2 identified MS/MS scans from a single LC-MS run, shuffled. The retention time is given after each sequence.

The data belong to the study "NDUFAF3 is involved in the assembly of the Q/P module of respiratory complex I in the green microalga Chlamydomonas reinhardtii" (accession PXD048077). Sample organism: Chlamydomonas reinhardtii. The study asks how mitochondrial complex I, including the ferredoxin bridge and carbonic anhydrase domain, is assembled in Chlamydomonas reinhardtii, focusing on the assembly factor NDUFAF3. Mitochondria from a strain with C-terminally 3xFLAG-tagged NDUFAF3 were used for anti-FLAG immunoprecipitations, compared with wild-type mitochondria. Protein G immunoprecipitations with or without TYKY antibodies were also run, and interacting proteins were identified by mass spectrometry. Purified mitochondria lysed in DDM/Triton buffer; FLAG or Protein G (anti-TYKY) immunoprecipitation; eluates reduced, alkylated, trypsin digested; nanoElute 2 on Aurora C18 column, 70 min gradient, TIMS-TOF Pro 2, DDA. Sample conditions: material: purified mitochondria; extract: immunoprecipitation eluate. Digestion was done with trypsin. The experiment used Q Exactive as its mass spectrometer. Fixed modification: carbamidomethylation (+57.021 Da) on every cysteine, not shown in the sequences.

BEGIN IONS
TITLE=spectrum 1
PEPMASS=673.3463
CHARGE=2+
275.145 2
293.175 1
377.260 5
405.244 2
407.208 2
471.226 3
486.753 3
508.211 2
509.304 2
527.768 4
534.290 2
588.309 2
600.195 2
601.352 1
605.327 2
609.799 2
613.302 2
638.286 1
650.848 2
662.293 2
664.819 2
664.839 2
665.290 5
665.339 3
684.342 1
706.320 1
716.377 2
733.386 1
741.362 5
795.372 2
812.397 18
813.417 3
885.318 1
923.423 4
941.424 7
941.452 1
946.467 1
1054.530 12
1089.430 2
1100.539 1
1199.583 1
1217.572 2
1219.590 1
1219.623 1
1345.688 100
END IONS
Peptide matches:
1. KYIEAGATEHAR [firm, 99%]
Assignments: 1345.688 p, 812.397 y8, 1054.530 y10, 741.362 y7, 377.260 a3, 527.768 y10++, 923.423 y9-H2O, 665.339 p-NH3++ iso1, 471.226 y9++, 795.372 y8-NH3, 605.327 b5, 588.309 b5-NH3, 613.302 y5, 405.244 b3, 664.839 p-NH3++, 1217.572 y11, 534.290 b4, 1100.539 b10, 1199.583 y11-H2O, 941.452 y9, 684.342 y6, 946.467 b9-NH3, 733.386 b7
RT: 9.9 min

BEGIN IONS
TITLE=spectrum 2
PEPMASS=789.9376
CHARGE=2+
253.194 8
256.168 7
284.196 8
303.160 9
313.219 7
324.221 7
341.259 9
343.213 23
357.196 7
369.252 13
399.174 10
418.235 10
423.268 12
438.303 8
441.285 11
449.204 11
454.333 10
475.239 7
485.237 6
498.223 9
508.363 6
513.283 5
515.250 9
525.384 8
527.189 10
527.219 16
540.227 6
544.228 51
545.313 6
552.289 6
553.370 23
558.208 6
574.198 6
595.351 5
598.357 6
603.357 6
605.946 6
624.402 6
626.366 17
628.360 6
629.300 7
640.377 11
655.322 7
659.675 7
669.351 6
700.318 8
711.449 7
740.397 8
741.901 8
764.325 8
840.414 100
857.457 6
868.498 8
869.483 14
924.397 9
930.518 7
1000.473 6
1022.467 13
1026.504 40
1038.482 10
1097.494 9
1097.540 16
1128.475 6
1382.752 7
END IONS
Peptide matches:
1. VVGLIAWPLDGDPAR [firm, 99%]
Assignments: 840.414 y8, 1026.504 y9, 553.370 b6, 343.213 y3, 1097.540 y10, 369.252 b4, 498.223 y5-NH3, 515.250 y5, 740.397 y14++, 284.196 internal-GLI, 256.168 b3
RT: 72.6 min